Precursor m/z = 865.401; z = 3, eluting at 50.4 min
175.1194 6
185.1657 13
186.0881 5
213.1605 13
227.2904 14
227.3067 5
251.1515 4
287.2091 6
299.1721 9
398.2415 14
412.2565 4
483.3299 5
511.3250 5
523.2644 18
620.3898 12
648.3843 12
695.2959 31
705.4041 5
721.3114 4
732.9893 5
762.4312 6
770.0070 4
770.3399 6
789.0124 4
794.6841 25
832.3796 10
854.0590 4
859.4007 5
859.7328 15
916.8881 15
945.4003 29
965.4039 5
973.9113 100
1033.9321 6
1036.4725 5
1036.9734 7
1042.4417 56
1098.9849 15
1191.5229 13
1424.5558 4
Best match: VLGQLHGGPSSC[+45.9877]SATGTNRSDQYGR [probable, 90%]
Elemental formula: C104H168N36O38S2
Calculated monoisotopic mass: 2593.1762 Da
Share of listed intensity explained: 83%
Bond coverage: 9 of 24
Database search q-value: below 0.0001
From protein: Protease 1 (P15636)
Organism: Achromobacter lyticus
Neutral mass: 2593.181 Da
Annotated peaks:
ion	m/z
y1	175.1194
a2	185.1657
int. GQ	186.0881
b2	213.1605
int. LH	251.1515
int. LGQ	299.1721
b4	398.2415
int. LGQL	412.2565
a5	483.3299
b5	511.3250
y4	523.2644
a6	620.3898
b6	648.3843
b7	705.4041
b8	762.4312
y23+++	794.6841
y24+++	832.3796
precursor-H2O+++	859.4007
precursor-NH3+++	859.7328
y17++	916.8881
y18++	945.4003
y19-NH3++	965.4039
y19++	973.9113
y20-NH3++	1033.9321
b21++	1036.4725
b21++ M+1	1036.9734
y20++	1042.4417
y21++	1098.9849
y23++	1191.5229

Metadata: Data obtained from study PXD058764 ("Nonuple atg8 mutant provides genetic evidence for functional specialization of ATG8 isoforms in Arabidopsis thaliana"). The sample was prepared from Arabidopsis thaliana. The study tests whether the nine ATG8 isoforms of Arabidopsis thaliana have specialised functions, using a nonuple atg8 mutant complemented with single isoforms. Proximity labelling proteomics (TurboID fused to ATG8A or ATG8H, with TurboID alone as control) in seedlings under nitrogen starvation or control medium identifies isoform-specific interactors. Conditions of this sample: strain: Col-0; material: seedlings, 7-day-old; extract: streptavidin pull-down of biotinylated proteins, on-bead trypsin digest. Protease for the digest: trypsin. The fragmentation method was HCD, and the measurements were made on Orbitrap Exploris 480.